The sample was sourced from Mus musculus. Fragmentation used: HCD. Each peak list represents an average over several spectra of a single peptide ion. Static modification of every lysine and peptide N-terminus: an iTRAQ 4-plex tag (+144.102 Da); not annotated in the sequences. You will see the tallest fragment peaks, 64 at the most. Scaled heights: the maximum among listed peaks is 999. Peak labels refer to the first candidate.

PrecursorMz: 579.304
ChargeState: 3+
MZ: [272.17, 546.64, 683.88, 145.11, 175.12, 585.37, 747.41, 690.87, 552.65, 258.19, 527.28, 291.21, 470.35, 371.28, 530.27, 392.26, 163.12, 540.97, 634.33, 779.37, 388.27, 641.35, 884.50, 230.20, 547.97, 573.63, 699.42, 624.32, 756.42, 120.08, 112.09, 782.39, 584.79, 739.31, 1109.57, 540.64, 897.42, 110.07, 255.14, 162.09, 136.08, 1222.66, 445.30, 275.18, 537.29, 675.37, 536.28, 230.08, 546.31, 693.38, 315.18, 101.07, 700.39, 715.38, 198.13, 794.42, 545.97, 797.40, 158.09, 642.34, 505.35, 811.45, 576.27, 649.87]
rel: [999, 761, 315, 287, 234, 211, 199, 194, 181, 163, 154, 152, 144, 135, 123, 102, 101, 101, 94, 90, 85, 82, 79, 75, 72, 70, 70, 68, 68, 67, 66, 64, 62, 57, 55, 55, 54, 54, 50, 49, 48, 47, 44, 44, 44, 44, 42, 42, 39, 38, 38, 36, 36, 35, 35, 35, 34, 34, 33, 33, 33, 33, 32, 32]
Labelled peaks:
272.17 y2
546.64 precursor-H3PO4+++
683.88 b12-H3PO4++
145.11 cleaved tag
175.12 y1
585.37 b4
690.87 y13-H3PO4++
258.19 b1
527.28 y10-H3PO4++
470.35 b3
371.28 b2
634.33 y12-H3PO4++
641.35 y6-H3PO4
884.50 b7
230.20 a1
573.63 precursor-NH3+++
699.42 b5
112.09 imm. R-NH3
584.79 y11-H3PO4++
255.14 y2-NH3
230.08 internal-DN
101.07 imm. Q
158.09 y1-NH3
811.45 y8-H3PO4
576.27 y10++
Peptide matches:
1) LLVDNQGLSGRS[Phospho]PR | strong
Modifications: phosphorylation on S12; Formula: C67[13C]3H123N23[15N]O25P; Calculated mass: 1734.8900 Da; Bond coverage: 8 of 13; Order not fixed by the main ion series: Q6-G7, L8-S12